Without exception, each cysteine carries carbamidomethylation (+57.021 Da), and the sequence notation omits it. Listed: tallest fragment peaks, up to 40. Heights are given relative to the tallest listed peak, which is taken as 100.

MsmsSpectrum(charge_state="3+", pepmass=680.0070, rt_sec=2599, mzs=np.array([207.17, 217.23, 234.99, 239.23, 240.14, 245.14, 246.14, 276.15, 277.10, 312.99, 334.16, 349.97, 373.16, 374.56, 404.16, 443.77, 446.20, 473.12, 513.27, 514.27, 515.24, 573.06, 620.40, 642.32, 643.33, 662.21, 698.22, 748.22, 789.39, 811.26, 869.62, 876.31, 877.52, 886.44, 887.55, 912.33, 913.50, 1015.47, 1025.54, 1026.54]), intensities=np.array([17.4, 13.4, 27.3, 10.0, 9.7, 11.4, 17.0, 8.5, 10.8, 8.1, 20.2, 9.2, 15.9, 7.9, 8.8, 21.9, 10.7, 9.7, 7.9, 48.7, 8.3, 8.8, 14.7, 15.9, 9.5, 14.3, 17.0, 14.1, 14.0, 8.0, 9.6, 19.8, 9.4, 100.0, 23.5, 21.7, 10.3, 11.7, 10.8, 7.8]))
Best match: KTQDFQQFEPFQPIER (very strong)
PTMs: none
Molecular formula: C93H136N24O28
Calculated mass: 2036.9956 Da
Error: +1.8 ppm
Bond coverage: 10 of 15
Residues whose order the peaks leave open: K1-D4, I14-R16
Interpreted peaks: y4 at 514.27 | y5 +Q at 642.32 | y6 +F at 789.39 | y7 +P at 886.44 | y7^2 at 443.77 | y8 +E at 1015.47 | b4 at 473.12 | b5 +F at 620.40 | b6 +Q at 748.22 | b6^2 at 374.56 | b7 +Q at 876.31 | b13^2 at 811.26 | y4 M+1 at 515.24 | y7 M+1 at 887.55

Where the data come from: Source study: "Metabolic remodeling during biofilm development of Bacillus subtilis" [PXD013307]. Source species: Bacillus subtilis subsp. subtilis NCIB 3610 = ATCC 6051 = DSM 10. Sample details: strain: NCIB 3610; material: pellicle biofilm cells; time: 32 h. Digestion: trypsin. The data were collected using HCD fragmentation. Fragments were measured at unit resolution, so match them within 0.5 m/z.